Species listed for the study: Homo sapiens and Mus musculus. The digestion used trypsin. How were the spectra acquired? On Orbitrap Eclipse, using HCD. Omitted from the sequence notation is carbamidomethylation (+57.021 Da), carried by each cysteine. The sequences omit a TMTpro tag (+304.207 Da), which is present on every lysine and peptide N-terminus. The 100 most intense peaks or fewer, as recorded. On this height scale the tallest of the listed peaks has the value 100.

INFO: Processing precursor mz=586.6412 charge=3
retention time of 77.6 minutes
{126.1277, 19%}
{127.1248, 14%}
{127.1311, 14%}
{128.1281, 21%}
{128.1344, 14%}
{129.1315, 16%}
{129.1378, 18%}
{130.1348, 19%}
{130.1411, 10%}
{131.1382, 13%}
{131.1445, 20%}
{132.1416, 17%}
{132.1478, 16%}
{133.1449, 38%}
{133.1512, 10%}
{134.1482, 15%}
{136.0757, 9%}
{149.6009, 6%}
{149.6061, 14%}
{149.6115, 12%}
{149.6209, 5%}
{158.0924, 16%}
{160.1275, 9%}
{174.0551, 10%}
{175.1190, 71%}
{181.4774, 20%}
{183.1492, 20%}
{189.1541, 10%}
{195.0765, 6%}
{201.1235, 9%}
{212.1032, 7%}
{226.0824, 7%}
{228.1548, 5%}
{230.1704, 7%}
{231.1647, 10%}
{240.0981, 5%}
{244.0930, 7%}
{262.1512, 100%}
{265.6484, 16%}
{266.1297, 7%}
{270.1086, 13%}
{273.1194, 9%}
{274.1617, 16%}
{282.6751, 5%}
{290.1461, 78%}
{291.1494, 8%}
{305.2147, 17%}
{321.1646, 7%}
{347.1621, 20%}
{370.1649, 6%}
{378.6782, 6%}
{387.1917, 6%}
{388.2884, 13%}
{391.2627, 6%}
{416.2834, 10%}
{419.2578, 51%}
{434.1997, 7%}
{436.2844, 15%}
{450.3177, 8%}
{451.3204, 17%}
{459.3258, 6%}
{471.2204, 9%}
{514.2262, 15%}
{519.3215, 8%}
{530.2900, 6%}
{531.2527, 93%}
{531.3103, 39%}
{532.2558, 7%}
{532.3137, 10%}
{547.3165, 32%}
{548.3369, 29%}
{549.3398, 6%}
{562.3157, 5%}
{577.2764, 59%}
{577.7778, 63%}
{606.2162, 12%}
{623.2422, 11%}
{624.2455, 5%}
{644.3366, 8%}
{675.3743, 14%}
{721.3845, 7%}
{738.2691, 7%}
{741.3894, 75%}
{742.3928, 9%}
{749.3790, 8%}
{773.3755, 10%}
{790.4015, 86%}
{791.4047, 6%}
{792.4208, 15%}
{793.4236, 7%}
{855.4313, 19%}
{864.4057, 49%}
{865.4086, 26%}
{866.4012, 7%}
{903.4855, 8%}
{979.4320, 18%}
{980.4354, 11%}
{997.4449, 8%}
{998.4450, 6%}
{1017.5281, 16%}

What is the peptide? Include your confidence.
NQQDLNPLPGDSR - secure

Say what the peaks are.
126.1277 [tag reporter]; 127.1248 [tag reporter]; 127.1311 [tag reporter]; 128.1281 [tag reporter]; 128.1344 [tag reporter]; 129.1315 [tag reporter]; 129.1378 [tag reporter]; 130.1348 [tag reporter]; 130.1411 [tag reporter]; 131.1382 [tag reporter]; 131.1445 [tag reporter]; 132.1416 [tag reporter]; 132.1478 [tag reporter]; 133.1449 [tag reporter]; 133.1512 [tag reporter]; 134.1482 [tag reporter]; 158.0924 [y1-NH3]; 175.1190 [y1]; 212.1032 [int. NP]; 244.0930 [int. QD]; 262.1512 [y2]; 266.1297 [y5++]; 270.1086 [int. PGD]; 305.2147 [whole tag]; 391.2627 [a1]; 419.2578 [b1]; 434.1997 [y4]; 471.2204 [int. QDLN]; 514.2262 [y5-NH3]; 519.3215 [a2]; 530.2900 [b2-NH3]; 531.2527 [y5]; 532.2558 [y5 iso1]; 547.3165 [b2]; 644.3366 [y6]; 675.3743 [b3]; 741.3894 [y7]; 742.3928 [y7 iso1]; 773.3755 [b4-NH3]; 790.4015 [b4]; 791.4047 [b4 iso1]; 855.4313 [y8]; 903.4855 [b5]; 1017.5281 [b6]

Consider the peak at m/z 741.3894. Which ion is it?
For m/z 741.3894, the assignment is y7: the last 7 residues (PLPGDSR), charge 1+.

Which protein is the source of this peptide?
Netrin receptor DCC (Dcc, P70211, Mus musculus), residues 176 to 188.

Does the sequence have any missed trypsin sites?
Missed sites: 0.

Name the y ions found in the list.
y1, y2, y4, y5, y6, y7 and y8.